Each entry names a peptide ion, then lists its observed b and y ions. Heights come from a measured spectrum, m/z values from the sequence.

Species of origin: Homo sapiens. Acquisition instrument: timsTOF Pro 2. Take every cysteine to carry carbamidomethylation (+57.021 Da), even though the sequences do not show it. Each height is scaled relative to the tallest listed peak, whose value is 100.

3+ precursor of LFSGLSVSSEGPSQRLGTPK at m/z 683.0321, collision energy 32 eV
261.160 (100) (b2)
405.213 (59) (b4)
518.297 (25) (b5)
520.796 (88) (y10^2)
628.833 (74) (y12^2)
672.349 (73) (y13^2)
765.400 (76) (y15^2)
821.942 (58) (y16^2)
850.452 (49) (y17^2)
893.968 (84) (y18^2)
967.503 (46) (y19^2)
1040.585 (53) (y10)
1169.627 (31) (y11)

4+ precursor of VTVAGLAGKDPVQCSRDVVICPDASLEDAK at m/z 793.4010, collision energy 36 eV
218.150 (5) (y2)
300.192 (5) (b3)
331.671 (8) (y6^2)
333.177 (5) (y3)
371.229 (12) (b4)
399.248 (5) (b9^2)
428.250 (6) (b5)
456.761 (6) (b10^2)
462.219 (14) (y4)
473.230 (51) (y9^2)
505.287 (4) (b11^2)
541.334 (11) (b6)
553.245 (39) (y10^2)
554.822 (6) (b12^2)
575.304 (9) (y5)
609.787 (5) (y11^2)
612.372 (5) (b7)
618.851 (4) (b13^2)
659.321 (4) (y12^2)
662.336 (16) (y6)
669.393 (3) (b8)
698.866 (3) (b14^2)
733.373 (21) (y7)
742.382 (2) (b15^2)
797.488 (1) (b9)
820.433 (6) (b16^2)
844.420 (5) (y15^2)
848.400 (15) (y8)
877.946 (9) (b17^2)
887.936 (9) (y16^2)
912.515 (13) (b10)
927.481 (26) (b18^2)
945.452 (100) (y9)
967.951 (1) (y17^2)
977.015 (51) (b19^2)
1009.568 (3) (b11)
1031.980 (9) (y18^2)
1033.557 (49) (b20^2)
1081.514 (1) (y19^2)
1105.483 (17) (y10)
1108.636 (3) (b12)
1113.572 (31) (b21^2)
1130.041 (5) (y20^2)
1187.554 (5) (y21^2)
1218.567 (6) (y11)
1219.612 (4) (b23^2)
1236.695 (2) (b13)
1255.130 (2) (b24^2)
1280.113 (3) (y23^2)
1298.646 (3) (b25^2)
1315.631 (3) (y24^2)
1317.635 (3) (y12)
1485.737 (2) (y28^2)

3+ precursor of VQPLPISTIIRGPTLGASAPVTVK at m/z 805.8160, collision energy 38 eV
228.134 (85) (b2)
325.187 (75) (b3)
438.271 (46) (b4)
543.350 (81) (y5)
599.346 (48) (y13^2)
614.387 (42) (y6)
841.004 (99) (y17^2)
989.588 (50) (y20^2)
1085.633 (62) (b22^2)
1094.657 (100) (y22^2)

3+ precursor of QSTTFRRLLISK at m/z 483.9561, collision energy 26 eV
234.145 (41) (y2)
516.837 (73) (y8^2)
552.320 (50) (b9^2)
567.361 (48) (y9^2)
573.397 (41) (y5)
608.862 (55) (b10^2)
617.885 (87) (y10^2)
652.378 (100) (b11^2)
661.401 (81) (y11^2)
729.498 (44) (y6)

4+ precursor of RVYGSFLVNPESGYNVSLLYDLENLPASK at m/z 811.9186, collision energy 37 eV
234.145 (26) (y2)
402.235 (33) (y4)
412.227 (69) (b7^2)
461.761 (50) (b8^2)
515.319 (38) (y5)
518.782 (44) (b9^2)
563.294 (44) (b5)
567.309 (41) (b10^2)
629.362 (29) (y6)
631.830 (55) (b11^2)
710.362 (100) (b6)
758.404 (37) (y7)
785.388 (61) (b14^2)
823.446 (56) (b7)
871.488 (63) (y8)
922.515 (20) (b8)
948.491 (19) (y17^2)
986.515 (33) (y9)
1036.557 (42) (b9)
1048.544 (31) (b19^2)
1105.055 (41) (y20^2)
1149.579 (35) (y10)
1162.076 (43) (y21^2)
1262.653 (25) (b11)
1262.663 (18) (y11)
1349.685 (21) (b12)
1406.706 (43) (b13)

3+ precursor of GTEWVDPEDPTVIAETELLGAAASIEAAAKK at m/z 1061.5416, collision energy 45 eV
474.198 (87) (b4)
488.319 (89) (y5)
573.267 (86) (b5)
688.294 (54) (b6)
1030.589 (77) (y11)
1077.604 (100) (y22^2)
1087.611 (27) (y12)
1135.118 (41) (y23^2)
1248.166 (48) (y25^2)
1305.679 (78) (y26^2)

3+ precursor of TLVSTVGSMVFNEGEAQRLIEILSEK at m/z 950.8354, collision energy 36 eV
314.207 (94) (b3)
401.239 (44) (b4)
502.287 (16) (b5)
601.356 (52) (b6)
650.385 (31) (y11^2)
743.417 (64) (y13^2)
831.482 (32) (y7)
864.960 (45) (y15^2)
876.450 (21) (b9)
938.494 (58) (y16^2)
975.518 (52) (b10)
988.028 (100) (y17^2)
1053.549 (76) (y18^2)
1097.065 (42) (y19^2)
1125.575 (75) (y20^2)
1131.575 (75) (b21^2)
1175.110 (58) (y21^2)
1188.117 (57) (b22^2)
1225.633 (40) (y22^2)
1244.659 (44) (b23^2)
1269.149 (94) (y23^2)
1318.684 (50) (y24^2)

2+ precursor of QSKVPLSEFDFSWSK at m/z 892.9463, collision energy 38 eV
344.193 (79) (b3)
443.261 (55) (b4)
507.256 (56) (y4)
540.314 (56) (b5)
653.398 (60) (b6)
654.325 (36) (y5)
869.473 (72) (b8)
916.420 (98) (y7)
1131.568 (77) (b10)
1342.631 (100) (y11)
1441.700 (59) (y12)

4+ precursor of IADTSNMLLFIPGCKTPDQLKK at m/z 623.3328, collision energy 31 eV
516.350 (4) (y4)
559.305 (47) (y9^2)
602.278 (33) (b6)
636.342 (79) (y11^2)
692.884 (36) (y12^2)
728.430 (23) (y6)
733.319 (47) (b7)
766.419 (54) (y13^2)
822.961 (100) (y14^2)
879.503 (63) (y15^2)
959.487 (27) (b9)
1271.678 (20) (y11)